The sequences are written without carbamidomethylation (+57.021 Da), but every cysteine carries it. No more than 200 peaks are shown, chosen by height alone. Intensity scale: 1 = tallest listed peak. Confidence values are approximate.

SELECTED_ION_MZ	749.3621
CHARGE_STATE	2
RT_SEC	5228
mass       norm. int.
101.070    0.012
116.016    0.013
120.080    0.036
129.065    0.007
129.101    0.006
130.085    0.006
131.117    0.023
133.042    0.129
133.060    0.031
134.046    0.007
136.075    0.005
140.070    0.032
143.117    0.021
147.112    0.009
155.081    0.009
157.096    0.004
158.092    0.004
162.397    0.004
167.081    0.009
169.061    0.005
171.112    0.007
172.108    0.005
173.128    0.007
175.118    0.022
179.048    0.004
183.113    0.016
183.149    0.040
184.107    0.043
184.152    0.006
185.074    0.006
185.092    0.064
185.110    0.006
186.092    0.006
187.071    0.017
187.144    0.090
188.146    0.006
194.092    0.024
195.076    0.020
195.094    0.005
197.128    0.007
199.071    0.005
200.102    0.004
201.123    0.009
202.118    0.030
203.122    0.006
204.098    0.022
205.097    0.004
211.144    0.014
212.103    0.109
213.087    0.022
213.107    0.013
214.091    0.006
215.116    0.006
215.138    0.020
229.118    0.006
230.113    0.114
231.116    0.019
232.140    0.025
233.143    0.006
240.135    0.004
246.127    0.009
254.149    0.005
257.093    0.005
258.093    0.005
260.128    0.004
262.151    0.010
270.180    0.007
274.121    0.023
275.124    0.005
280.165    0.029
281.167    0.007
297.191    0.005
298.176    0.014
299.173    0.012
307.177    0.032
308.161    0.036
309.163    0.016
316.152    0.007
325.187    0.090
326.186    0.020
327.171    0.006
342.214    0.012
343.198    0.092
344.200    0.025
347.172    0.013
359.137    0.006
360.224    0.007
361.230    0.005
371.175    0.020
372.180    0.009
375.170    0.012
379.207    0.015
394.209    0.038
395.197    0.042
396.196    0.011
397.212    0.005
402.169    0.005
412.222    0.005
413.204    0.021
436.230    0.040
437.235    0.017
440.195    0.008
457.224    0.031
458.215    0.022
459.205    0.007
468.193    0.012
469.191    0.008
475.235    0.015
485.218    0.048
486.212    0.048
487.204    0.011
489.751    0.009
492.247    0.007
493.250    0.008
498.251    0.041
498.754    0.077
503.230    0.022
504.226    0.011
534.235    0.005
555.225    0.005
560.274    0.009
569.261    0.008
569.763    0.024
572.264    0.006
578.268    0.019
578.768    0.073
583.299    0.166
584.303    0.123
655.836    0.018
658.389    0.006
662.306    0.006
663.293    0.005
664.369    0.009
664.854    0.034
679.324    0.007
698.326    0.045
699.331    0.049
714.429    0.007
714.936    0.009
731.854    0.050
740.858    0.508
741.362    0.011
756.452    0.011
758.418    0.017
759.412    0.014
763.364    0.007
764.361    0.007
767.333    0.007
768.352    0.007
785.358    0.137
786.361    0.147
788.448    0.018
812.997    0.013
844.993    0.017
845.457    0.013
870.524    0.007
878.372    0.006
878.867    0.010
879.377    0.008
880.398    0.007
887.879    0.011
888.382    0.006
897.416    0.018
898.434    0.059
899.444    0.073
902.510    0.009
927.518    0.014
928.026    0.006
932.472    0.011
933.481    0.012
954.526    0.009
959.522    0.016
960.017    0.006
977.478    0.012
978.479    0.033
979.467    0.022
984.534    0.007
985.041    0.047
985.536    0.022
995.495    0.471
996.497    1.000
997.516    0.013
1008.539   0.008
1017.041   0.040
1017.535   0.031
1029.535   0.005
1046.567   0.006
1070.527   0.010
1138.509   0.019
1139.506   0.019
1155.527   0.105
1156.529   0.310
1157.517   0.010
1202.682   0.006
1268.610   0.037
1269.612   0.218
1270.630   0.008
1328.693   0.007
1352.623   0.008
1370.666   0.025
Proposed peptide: QTLCPLSDFGFGR (very strong, 99%)
Modifications: only the fixed ones | Calculated mass: 1496.7082 Da | Taxon: Pisum sativum | Observed mass: 1496.710 Da
Peak assignments:
y9: 995.50
y5: 583.30
y7: 785.36
Imm-C(cam): 133.04
y5 iso1: 584.30
b2: 230.11
b2-H2O: 212.10
y10: 1155.53
b3: 343.20
b3-H2O: 325.19
internal TL-CO: 187.14
y8: 898.43
b4-H2O: 485.22
y6: 698.33
y9^2: 498.25
y4: 436.23
internal PL-CO: 183.15
y11: 1268.61
Imm-F: 120.08
a2: 202.12
internal PLS-H2O: 280.17
y2: 232.14
b3 iso1: 344.20
internal LC: 274.12
b4: 503.23
b2-NH3: 213.09
y1: 175.12
internal PLSD: 413.20
internal LCP: 371.18
internal TL: 215.14
y10-NH3 iso1: 1139.51
b2 iso1: 231.12
y10-NH3: 1138.51
y10^2: 578.27
b8-H2O: 897.42
y4 iso1: 437.24
internal LS-H2O: 183.11
y3: 379.21
a4: 475.24
internal PLS: 298.18
internal PL: 211.14
b2-H2O iso1: 213.11
a1: 101.07
y9-H2O: 977.48
internal TLC: 375.17
internal LC-CO: 246.13
internal LS: 201.12
internal PLSDF: 560.27
internal LCP iso1: 372.18
y10-H2O^2: 569.26
y12-NH3: 1352.62
internal TL-H2O: 197.13
internal LSD: 316.15
Imm-C(cam) iso1: 134.05
internal LS-CO: 173.13
internal PLS-H2O iso1: 281.17
internal TL-CO iso1: 188.15
b2-NH3 iso1: 214.09
a2 iso1: 203.12
y2 iso1: 233.14
internal PL-CO iso1: 184.15
y2-NH3: 215.12
internal CP: 258.09
internal LC iso1: 275.12
internal FG: 205.10
y1-NH3: 158.09

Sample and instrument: The sample originates from Lathyrus oleraceus. Peptides were produced with trypsin as the protease. Instrument = Orbitrap Eclipse.